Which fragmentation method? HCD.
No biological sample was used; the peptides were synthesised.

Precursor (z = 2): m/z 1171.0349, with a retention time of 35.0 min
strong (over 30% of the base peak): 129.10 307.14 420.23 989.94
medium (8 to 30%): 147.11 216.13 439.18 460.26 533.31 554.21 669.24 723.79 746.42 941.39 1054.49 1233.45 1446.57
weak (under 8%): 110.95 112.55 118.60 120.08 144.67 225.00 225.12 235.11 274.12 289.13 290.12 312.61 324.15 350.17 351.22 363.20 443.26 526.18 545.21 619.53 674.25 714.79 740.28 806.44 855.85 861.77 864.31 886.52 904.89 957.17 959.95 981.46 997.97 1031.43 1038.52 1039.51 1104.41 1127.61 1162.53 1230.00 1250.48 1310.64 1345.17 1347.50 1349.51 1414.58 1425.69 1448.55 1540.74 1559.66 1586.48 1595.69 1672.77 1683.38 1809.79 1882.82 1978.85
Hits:
#1 FSKPPEDDDANSYENVLIC(cam)K (prob. 0.99)
Calculated mass: 2340.0580 Da | Intensity explained: 62% | Bond coverage: 10 of 19 | Precursor neutral mass: 2340.055 Da | Order not fixed by the main ion series: F1-S2, P5-D9, A10-S12, Y13-E14, N15-V16
Ions assigned:
  120.08 imm F
  129.10 y1-18
  147.11 y1
  216.13 int SK
  235.11 b2
  274.12 int IC(cam)
  289.13 y2-18
  290.12 y2-17
  307.14 y2
  324.15 int PPE
  363.20 b3
  420.23 y3
  439.18 int PPED
  460.26 b4
  533.31 y4
  554.21 int PPEDD
  669.24 int PPEDDD
  746.42 y6
  989.94 y17^2+
  1031.43 b9
  1038.52 y8
  1162.53 p-17^2+
  1310.64 y11
  1978.85 y17